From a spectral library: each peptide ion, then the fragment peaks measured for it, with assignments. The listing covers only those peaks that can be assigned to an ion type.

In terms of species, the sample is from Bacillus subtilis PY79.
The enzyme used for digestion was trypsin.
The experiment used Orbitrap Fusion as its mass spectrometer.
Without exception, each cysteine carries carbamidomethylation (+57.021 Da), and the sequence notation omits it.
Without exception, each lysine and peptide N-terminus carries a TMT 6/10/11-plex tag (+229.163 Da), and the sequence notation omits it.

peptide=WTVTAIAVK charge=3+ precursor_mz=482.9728
230.17 92 whole tag
376.28 100 y1
416.25 16 b1
475.35 68 y2
499.29 5 b2-H2O
517.30 48 b2
546.38 75 y3
588.37 5 a3
616.37 33 b3
659.47 8 y4
699.41 77 b4-H2O
713.48 12 y5-NH3
717.42 73 b4
730.50 4 y5
760.46 10 a5
770.44 24 b5-H2O
788.45 66 b5
901.54 8 b6
Match confidence: near certain

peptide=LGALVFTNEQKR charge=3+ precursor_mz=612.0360
120.08 8 imm(F)
175.12 6 y1
230.17 28 whole tag
242.15 5 internal GAL
315.26 8 a1
343.26 6 b1
400.28 4 b2
443.32 3 a3
471.32 16 b3
515.35 3 y2-NH3
556.40 4 a4
584.40 27 b4
643.41 3 y3-NH3
655.47 2 a5
660.44 6 y3
683.47 19 b5
772.46 3 y4-NH3
789.48 3 y4
830.54 4 b6
886.50 4 y5-NH3
903.52 5 y5
931.59 2 b7
987.55 4 y6-NH3
1004.57 8 y6
1045.63 2 b8
1134.62 6 y7-NH3
1151.64 21 y7
1174.67 2 b9
1233.69 2 y8-NH3
1250.71 12 y8
1363.79 8 y9
1434.84 2 y10
1491.85 22 y11
1834.10 100 precursor
Match confidence: near certain